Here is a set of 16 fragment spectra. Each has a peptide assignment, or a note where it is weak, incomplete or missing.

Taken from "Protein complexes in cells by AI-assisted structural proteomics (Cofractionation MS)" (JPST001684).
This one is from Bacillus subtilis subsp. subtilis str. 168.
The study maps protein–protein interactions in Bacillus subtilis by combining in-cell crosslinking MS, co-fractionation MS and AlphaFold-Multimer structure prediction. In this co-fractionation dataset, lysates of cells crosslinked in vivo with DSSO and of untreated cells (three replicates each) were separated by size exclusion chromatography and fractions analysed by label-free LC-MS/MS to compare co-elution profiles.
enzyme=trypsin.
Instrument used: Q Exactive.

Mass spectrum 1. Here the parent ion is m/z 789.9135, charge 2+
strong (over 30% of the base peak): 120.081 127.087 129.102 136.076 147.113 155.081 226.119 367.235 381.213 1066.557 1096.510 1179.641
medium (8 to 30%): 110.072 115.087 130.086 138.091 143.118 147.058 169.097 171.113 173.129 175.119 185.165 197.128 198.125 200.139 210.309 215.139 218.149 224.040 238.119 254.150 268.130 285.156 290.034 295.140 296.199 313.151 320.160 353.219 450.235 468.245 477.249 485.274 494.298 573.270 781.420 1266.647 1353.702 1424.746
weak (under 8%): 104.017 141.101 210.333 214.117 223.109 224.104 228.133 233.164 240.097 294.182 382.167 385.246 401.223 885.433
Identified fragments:
- 147.11: y1 +K
- 218.15: y2 +A
- 381.21: y3 +Y
- 494.30: y4 +I
- 781.42: y6 +C[+71.0371]L
- 1066.56: y9 +GDL
- 1179.64: y10 +I
- 1353.70: y12 +SS
- 1424.75: y13 +A
- 155.08: b2 +GP
- 226.12: b3 +A
- 313.15: b4 +S
- 129.10: y1-H2O
- 130.09: y1-NH3
- 200.14: y2-H2O
- 295.14: b4-H2O
- 127.09: a2
- 198.13: a3
- 285.16: a4
- 141.10: int PA-CO
- 143.12: int IG-CO
- 169.10: int PA
- 171.11: int IG
- 401.22: int LC[+71.0371]L
- 136.08: imm(Y)
Proposed sequence: GPASSIGDLC[+71.0371]LIYAK (90%)

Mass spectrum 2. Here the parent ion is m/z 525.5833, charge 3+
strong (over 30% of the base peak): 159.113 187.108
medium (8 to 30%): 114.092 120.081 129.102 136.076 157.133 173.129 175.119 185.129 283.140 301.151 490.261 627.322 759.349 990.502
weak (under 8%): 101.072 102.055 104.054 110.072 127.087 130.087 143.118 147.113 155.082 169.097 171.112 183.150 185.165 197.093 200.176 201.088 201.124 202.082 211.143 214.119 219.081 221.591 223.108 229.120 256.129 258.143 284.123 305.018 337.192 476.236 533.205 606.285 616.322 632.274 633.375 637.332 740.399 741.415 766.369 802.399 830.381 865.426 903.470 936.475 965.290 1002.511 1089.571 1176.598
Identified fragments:
- 147.11: y1 +K
- 476.24: y4 +AEE
- 759.35: y7 +GPE
- 830.38: y8 +A
- 219.08: b2 +M[Oxidation]A
- 533.21: b5 +AQD
- 632.27: b6 +V
- 129.10: y1-H2O
- 130.09: y1-NH3
- 258.14: y2-H2O
- 155.08: b2-CH4SO
- 101.07: imm(Q)
- 102.06: imm(E)
- 104.05: imm(M)
Proposed sequence: M[Oxidation]AAQDVLAGPEAEEK (90%)

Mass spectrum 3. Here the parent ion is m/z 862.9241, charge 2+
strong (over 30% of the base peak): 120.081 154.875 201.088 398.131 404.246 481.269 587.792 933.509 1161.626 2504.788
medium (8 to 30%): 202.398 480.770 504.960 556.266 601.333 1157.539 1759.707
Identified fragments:
- 404.25: y4
- 933.51: y9
- 1161.63: y11 +EV
- 201.09: b2 +EA
- 120.08: imm(F)
Proposed sequence: EAFSEEVAMLVDGVTK (90%)

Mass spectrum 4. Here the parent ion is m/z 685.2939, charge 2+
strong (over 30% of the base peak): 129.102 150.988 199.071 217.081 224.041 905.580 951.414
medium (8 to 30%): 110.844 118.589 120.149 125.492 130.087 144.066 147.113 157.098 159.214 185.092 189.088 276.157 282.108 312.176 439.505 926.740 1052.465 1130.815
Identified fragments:
- 147.11: y1 +K
- 276.16: y2 +E
- 951.41: y8
- 1052.47: y9 +T
- 217.08: b2 +DT
- 129.10: y1-H2O
- 130.09: y1-NH3
- 199.07: b2-H2O
- 189.09: a2
Proposed sequence: DTTTGDTLC[+71.0371]DEK (90%)

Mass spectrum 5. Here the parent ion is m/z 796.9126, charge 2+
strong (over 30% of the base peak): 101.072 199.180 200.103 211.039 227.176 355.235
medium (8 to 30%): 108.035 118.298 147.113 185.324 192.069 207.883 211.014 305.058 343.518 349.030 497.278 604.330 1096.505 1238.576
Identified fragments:
- 147.11: y1 +K
- 604.33: y5
- 1096.51: y9
- 1238.58: y11 +AA
- 227.18: b2 +LI
- 355.24: b3 +Q
- 199.18: a2
- 200.10: int QA
- 101.07: imm(Q)
Proposed sequence: LIQAADYDVEKAEK (90%)

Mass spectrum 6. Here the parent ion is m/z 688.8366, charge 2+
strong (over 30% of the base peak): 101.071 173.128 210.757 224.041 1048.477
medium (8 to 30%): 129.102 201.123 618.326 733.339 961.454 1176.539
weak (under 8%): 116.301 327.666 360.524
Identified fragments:
- 618.33: y5
- 733.34: y6 +D
- 961.45: y8 +DL
- 1048.48: y9 +S
- 1176.54: y10 +Q
- 201.12: b2 +SI
- 173.13: a2
- 101.07: imm(Q)
Proposed sequence: SIQSDLDEEKGR (90%)

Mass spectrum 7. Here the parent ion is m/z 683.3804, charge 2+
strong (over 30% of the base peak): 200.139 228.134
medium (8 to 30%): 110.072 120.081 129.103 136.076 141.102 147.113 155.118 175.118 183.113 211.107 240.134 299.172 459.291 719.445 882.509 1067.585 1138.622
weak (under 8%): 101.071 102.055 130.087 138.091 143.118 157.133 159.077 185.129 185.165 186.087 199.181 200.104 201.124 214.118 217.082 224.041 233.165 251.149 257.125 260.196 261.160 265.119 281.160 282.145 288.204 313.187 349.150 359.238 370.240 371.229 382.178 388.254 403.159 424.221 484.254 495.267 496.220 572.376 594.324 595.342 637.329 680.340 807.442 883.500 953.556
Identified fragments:
- 147.11: y1 +K
- 260.20: y2 +I
- 388.25: y3 +Q
- 459.29: y4 +A
- 572.38: y5 +I
- 719.45: y6 +F
- 882.51: y7 +Y
- 953.56: y8 +A
- 1067.59: y9 +N
- 1138.62: y10 +A
- 228.13: b2 +NL
- 299.17: b3 +A
- 484.25: b5 +NA
- 129.10: y1-H2O
- 130.09: y1-NH3
- 371.23: y3-NH3
- 211.11: b2-NH3
- 281.16: b3-H2O
- 282.15: b3-NH3
- 200.14: a2
- 157.13: int LA-CO
- 185.13: int LA
- 186.09: int AN
- 200.10: int AQ
- 233.17: int FI-CO
- 257.13: int ANA
- 261.16: int FI
- 313.19: int IAQ
- 349.15: int NAY
- 382.18: int AYF
- 424.22: int YFI
- 496.22: int NAYF
- 101.07: imm(Q)
- 120.08: imm(F)
- 136.08: imm(Y)
Proposed sequence: NLANAYFIAQIK (99%)

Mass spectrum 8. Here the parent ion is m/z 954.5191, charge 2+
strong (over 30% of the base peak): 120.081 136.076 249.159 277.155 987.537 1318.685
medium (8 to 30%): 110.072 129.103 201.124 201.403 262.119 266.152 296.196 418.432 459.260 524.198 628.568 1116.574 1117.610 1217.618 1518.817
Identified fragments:
- 987.54: y9
- 1116.57: y10 +E
- 1217.62: y11 +T
- 1318.69: y12 +T
- 1518.82: y14 +SL
- 277.16: b2 +YI
- 459.26: b4-H2O
- 249.16: a2
- 201.12: int LS
- 136.08: imm(Y)
Proposed sequence: YILSLTTEGIDEILATR (90%)

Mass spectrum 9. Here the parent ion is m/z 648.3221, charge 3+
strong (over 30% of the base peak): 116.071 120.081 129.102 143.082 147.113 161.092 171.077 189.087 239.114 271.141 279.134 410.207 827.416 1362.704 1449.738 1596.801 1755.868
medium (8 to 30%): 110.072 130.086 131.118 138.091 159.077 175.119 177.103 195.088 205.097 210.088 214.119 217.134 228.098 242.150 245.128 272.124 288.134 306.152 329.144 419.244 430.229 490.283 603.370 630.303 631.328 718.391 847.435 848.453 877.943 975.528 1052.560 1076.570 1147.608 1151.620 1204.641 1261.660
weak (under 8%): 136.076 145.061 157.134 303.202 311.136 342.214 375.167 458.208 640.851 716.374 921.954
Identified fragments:
- 175.12: y1 +R
- 419.24: y3 +LM
- 490.28: y4 +A
- 603.37: y5 +I
- 718.39: y6 +D
- 847.44: y7 +E
- 975.53: y8 +K
- 1076.57: y9 +T
- 1147.61: y10 +A
- 1204.64: y11 +G
- 1261.66: y12 +G
- 631.33: y12²⁺
- 1362.70: y13 +T
- 1449.74: y14 +S
- 1596.80: y15 +F
- 827.42: y16²⁺ +G
- 877.94: y17²⁺ +T
- 189.09: b2 +TS
- 716.37: y14-H2O²⁺
- 171.08: b2-H2O
- 272.12: b3-H2O
- 329.14: b4-H2O
- 161.09: a2
- 159.08: int TG
- 177.10: int GF-CO
- 205.10: int GF
- 430.23: int ATKE
- 120.08: imm(F)
Proposed sequence: TSTGFSTGGATKEDIALMR (99%)

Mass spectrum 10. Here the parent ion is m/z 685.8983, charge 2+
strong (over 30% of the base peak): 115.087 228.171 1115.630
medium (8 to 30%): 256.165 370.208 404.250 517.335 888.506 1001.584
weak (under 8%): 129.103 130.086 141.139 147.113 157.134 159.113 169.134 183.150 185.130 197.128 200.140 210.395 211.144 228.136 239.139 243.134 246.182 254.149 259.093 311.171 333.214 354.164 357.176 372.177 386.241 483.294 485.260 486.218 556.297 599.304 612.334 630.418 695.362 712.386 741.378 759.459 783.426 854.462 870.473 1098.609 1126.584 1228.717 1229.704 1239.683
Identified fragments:
- 147.11: y1 +K
- 246.18: y2 +V
- 888.51: y8
- 1001.58: y9 +L
- 1115.63: y10 +N
- 185.13: b2 +LA
- 256.17: b3 +A
- 370.21: b4 +N
- 483.29: b5 +L
- 129.10: y1-H2O
- 130.09: y1-NH3
- 1098.61: y10-NH3
- 1239.68: y12-H2O
- 157.13: a2
- 228.17: a3
- 200.14: int NL-CO
- 228.14: int NL
- 485.26: int RDRG
Proposed sequence: LAANLGTRDRGVK (99%)

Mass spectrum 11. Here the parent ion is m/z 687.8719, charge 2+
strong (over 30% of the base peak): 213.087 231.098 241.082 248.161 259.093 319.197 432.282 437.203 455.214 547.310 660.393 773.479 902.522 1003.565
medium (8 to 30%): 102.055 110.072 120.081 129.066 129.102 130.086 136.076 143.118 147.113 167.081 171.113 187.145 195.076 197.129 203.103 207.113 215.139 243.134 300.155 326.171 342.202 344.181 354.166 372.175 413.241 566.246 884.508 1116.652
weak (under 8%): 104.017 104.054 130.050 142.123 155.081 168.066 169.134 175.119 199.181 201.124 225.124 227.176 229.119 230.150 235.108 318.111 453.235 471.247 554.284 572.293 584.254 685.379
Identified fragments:
- 147.11: y1 +K
- 248.16: y2 +T
- 319.20: y3 +A
- 432.28: y4 +L
- 547.31: y5 +D
- 660.39: y6 +L
- 773.48: y7 +L
- 902.52: y8 +E
- 1003.57: y9 +T
- 1116.65: y10 +L
- 259.09: b2 +EE
- 372.18: b3 +L
- 129.10: y1-H2O
- 130.09: y1-NH3
- 230.15: y2-H2O
- 884.51: y8-H2O
- 241.08: b2-H2O
- 354.17: b3-H2O
- 455.21: b4-H2O
- 584.25: b5-H2O
- 102.06: a1
- 231.10: a2
- 344.18: a3
- 187.15: int LT-CO
- 197.13: int LT-H2O
- 199.18: int LL-CO
- 201.12: int LD-CO
- 215.14: int LT
- 225.12: int EL-H2O
- 227.18: int LL
- 229.12: int LD
- 243.13: int EL
- 300.16: int DLA
- 342.20: int LLD
- 413.24: int LDLA
- 471.25: int ELLD
Proposed sequence: EELTELLDLATK (99%)

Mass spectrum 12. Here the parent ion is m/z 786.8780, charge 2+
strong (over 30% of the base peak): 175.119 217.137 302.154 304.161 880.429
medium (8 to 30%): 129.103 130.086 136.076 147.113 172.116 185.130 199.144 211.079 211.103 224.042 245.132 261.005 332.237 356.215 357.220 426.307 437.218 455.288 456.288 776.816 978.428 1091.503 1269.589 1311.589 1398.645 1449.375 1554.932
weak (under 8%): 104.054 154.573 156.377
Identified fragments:
- 175.12: y1 +R
- 304.16: y2 +E
- 880.43: y6
- 245.13: b2 +ML
- 302.15: b3 +G
- 1269.59: b10
- 1398.65: b11 +E
- 978.43: y7-NH3
- 1091.50: y8-NH3
- 1311.59: y10-NH3
- 217.14: a2
- 104.05: imm(M)
- 136.08: imm(Y)
Proposed sequence: MLGYIDQYREER (90%)

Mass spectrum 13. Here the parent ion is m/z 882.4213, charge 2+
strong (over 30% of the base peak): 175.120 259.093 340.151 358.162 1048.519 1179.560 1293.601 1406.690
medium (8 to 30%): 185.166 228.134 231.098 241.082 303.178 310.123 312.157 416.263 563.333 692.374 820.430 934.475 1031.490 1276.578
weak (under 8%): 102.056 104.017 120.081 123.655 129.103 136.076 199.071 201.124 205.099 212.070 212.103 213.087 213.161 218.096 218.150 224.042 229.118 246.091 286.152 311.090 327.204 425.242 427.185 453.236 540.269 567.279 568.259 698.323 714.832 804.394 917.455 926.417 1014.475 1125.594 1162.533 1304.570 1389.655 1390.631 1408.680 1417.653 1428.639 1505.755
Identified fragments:
- 175.12: y1 +R
- 303.18: y2 +Q
- 416.26: y3 +L
- 563.33: y4 +F
- 692.37: y5 +E
- 820.43: y6 +Q
- 934.48: y7 +N
- 1048.52: y8 +N
- 1179.56: y9 +M
- 1293.60: y10 +N
- 1406.69: y11 +L
- 1505.76: y12 +V
- 259.09: b2 +EE
- 358.16: b3 +V
- 286.15: y2-NH3
- 917.46: y7-NH3
- 1031.49: y8-NH3
- 1162.53: y9-NH3
- 1276.58: y10-NH3
- 1389.66: y11-NH3
- 241.08: b2-H2O
- 340.15: b3-H2O
- 453.24: b4-H2O
- 567.28: b5-H2O
- 568.26: b5-NH3
- 698.32: b6-H2O
- 102.06: a1
- 231.10: a2
- 185.17: int VL-CO
- 201.12: int EV-CO
- 213.16: int VL
- 218.10: int NM-CO
- 228.13: int LN
- 229.12: int EV
- 246.09: int NM
- 327.20: int VLN
- 120.08: imm(F)
Proposed sequence: EEVLNMNNQEFLQR (99%)

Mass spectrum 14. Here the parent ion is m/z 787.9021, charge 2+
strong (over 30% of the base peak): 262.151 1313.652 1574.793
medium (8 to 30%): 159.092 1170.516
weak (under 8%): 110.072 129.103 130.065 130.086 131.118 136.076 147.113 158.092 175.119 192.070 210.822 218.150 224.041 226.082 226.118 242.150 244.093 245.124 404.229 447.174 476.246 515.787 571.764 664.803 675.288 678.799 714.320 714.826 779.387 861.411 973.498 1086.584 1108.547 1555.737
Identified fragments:
- 175.12: y1 +R
- 262.15: y2 +S
- 476.25: y4 +VD
- 515.79: y9²⁺
- 242.15: b2 +LQ
- 1313.65: b11
- 158.09: y1-NH3
- 245.12: y2-NH3
- 779.39: prec-NH3²⁺
- 1574.79: prec
Proposed sequence: LQC[+71.0371]EGLRVEVDSR (90%)

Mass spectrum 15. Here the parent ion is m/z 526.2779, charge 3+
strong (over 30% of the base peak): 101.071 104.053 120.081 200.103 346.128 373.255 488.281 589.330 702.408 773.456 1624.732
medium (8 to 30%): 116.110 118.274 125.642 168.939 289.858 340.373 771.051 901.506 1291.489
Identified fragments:
- 589.33: y12²⁺
- 200.10: b2 +QA
- 101.07: a1
Proposed sequence: QAAEAVLTLSSTSNGK (60%)

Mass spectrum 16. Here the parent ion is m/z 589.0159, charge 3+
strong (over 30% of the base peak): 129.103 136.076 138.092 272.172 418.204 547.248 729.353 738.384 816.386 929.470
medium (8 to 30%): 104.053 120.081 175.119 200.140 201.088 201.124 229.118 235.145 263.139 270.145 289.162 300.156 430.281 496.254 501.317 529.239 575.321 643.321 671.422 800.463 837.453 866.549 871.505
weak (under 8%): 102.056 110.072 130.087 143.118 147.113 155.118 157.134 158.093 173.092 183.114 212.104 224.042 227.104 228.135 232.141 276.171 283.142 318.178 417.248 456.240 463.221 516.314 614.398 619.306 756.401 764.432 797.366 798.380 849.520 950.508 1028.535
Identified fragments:
- 175.12: y1 +R
- 430.28: y4 +AAL
- 501.32: y5 +A
- 614.40: y6 +I
- 671.42: y7 +G
- 800.46: y8 +E
- 871.51: y9 +A
- 158.09: y1-NH3
- 764.43: b7-NH3
- 102.06: imm(E)
Proposed sequence: KIKEPNALAEGIAAALR (90%)